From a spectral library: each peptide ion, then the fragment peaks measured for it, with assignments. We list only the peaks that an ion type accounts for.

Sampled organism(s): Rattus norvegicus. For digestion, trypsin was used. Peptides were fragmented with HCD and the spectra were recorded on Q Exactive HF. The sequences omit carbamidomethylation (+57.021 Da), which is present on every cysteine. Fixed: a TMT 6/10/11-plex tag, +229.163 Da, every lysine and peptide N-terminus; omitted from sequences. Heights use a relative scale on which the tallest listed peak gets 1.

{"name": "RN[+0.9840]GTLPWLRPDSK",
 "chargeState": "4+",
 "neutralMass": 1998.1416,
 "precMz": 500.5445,
 "peak_mz": [193.640, 230.171, 251.153, 330.188, 359.249, 376.276, 386.728, 463.311, 496.290, 512.953, 565.828, 614.363, 670.902, 675.389, 749.934],
 "relInt": [0.027, 0.179, 0.473, 0.014, 0.016, 1.000, 0.026, 0.058, 0.016, 0.022, 0.017, 0.086, 0.048, 0.029, 0.280],
 "ion": ["b1++", "intact tag", "b2++", "b4++", "y1-NH3+", "y1+", "b5++", "y2+", "prec-NH3++++", "b11+++", "y7++", "y8++", "y9++", "y4+", "y11++"]}
Confidence: firm, 98%

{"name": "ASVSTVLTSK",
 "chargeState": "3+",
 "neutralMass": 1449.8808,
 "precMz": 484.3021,
 "peak_mz": [187.144, 197.129, 215.139, 230.171, 273.212, 301.208, 330.219, 376.276, 388.239, 463.309, 487.312, 556.329, 564.357, 574.341, 657.378, 659.437, 675.389, 677.443, 746.458, 756.445, 774.457, 887.540],
 "relInt": [0.071, 0.039, 0.074, 0.479, 0.029, 0.051, 0.077, 0.945, 0.112, 0.779, 0.180, 0.169, 1.000, 0.312, 0.652, 0.161, 0.767, 0.351, 0.061, 0.161, 0.464, 0.051],
 "ion": ["int LT-CO", "int LT-H2O", "int LT", "intact tag", "a1+", "b1+", "y4-H2O++", "y1+", "b2+", "y2+", "b3+", "b4-H2O+", "y3+", "b4+", "b5-H2O+", "y4-H2O+", "b5+", "y4+", "a6+", "b6-H2O+", "b6+", "b7+"]}
Confidence: firm, 99%